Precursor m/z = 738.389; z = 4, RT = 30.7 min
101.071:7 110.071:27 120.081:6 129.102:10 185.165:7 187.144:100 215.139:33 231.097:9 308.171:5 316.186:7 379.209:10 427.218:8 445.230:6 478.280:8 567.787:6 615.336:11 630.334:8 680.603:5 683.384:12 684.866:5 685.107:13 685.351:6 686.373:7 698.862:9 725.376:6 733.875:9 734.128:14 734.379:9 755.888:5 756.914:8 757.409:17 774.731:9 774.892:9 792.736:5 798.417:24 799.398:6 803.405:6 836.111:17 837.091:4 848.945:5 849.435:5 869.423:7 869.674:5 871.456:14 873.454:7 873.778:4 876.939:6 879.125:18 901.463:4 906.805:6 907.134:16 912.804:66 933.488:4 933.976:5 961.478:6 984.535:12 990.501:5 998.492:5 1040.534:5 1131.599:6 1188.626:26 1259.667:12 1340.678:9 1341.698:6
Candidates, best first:
1. TLTEIAGIRPSDSVNHAGFLNAAHVGFR	near certain, 99%
PTMs: none; Chemical formula: C130H204N40O39; Theoretical neutral mass: 2949.5209 Da; Share of listed intensity explained: 74%; Cleavages seen: 20 of 27; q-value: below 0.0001; From protein: Single-stranded-DNA-specific exonuclease RecJ (Amuc_0051, B2ULA8); Position in protein: 267-294; Neutral mass: 2949.527 Da; Order not shown by the fragments: T1-L2, I8-R9, P10-D12, G26-R28
Ions assigned: {"110.071": "immonium H", "120.081": "immonium F", "187.144": "a2", "215.139": "b2", "231.097": "int TE", "308.171": "y5++", "316.186": "b3", "379.209": "y3", "427.218": "b4-H2O", "445.230": "b4", "478.280": "y4", "615.336": "y5", "630.334": "y12++", "686.373": "b7", "698.862": "y13++", "733.875": "p-H2O++++", "734.128": "p-NH3++++", "734.379": "p-NH3++++ M+1", "755.888": "y14++", "757.409": "y7", "774.731": "y22+++", "798.417": "y23+++", "836.111": "y24+++", "848.945": "y16++", "871.456": "y8", "873.454": "b17-NH3++", "879.125": "y25+++", "901.463": "b18-H2O++", "912.804": "y26+++", "984.535": "y9", "998.492": "y19++", "1040.534": "b20++", "1131.599": "y10", "1188.626": "y11", "1259.667": "y12", "1341.698": "b13"}

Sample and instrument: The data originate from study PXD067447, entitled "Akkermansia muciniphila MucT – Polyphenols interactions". This sample is of Akkermansia muciniphila ATCC BAA-835 origin. Conditions of this sample: strain: MucT (ATCC BAA-835); material: cells; medium: basal medium; treatment: vehicle control; time: 21 h. Peptides were generated by digestion with trypsin. Recorded with HCD fragmentation (instrument: Orbitrap Exploris 480).